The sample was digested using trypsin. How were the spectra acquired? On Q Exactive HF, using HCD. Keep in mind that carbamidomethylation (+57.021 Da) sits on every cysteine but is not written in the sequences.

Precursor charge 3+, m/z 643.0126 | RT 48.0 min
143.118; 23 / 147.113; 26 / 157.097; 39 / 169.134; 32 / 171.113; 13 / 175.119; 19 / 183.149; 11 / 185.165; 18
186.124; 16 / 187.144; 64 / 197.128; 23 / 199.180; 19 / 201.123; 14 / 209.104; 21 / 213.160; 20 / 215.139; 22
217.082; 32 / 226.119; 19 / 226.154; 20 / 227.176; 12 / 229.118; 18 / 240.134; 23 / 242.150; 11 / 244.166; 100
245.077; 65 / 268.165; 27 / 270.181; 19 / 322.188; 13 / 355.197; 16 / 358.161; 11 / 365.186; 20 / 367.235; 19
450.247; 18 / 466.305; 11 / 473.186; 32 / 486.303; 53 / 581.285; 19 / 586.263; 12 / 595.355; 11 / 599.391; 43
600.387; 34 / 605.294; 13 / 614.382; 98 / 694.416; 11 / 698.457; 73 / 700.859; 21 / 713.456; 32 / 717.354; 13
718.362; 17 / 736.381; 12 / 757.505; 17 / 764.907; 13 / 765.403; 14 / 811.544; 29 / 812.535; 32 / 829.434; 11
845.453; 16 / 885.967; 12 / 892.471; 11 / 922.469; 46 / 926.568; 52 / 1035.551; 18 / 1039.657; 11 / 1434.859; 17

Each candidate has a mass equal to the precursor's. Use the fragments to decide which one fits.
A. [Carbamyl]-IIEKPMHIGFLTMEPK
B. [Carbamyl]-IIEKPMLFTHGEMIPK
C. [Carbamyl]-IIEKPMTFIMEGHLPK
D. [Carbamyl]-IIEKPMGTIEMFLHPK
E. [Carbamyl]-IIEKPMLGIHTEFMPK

Answer: A
A count of matched b and y ions gives 12 for A, 8 for B, 9 for C, 9 for D and 8 for E.

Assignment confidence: fairly high
Labelled peaks:
m/z 244.166: y2
m/z 922.469: y8
m/z 157.097: b1
m/z 147.113: y1
m/z 700.859: y12(2+)
m/z 226.154: y2-H2O
m/z 270.181: b2
m/z 1035.551: y9
m/z 355.197: y3-H2O
m/z 765.403: y13(2+) 13C
m/z 764.907: y13(2+)
m/z 605.294: y5
m/z 885.967: y15(2+)
m/z 829.434: y14(2+)
m/z 892.471: b7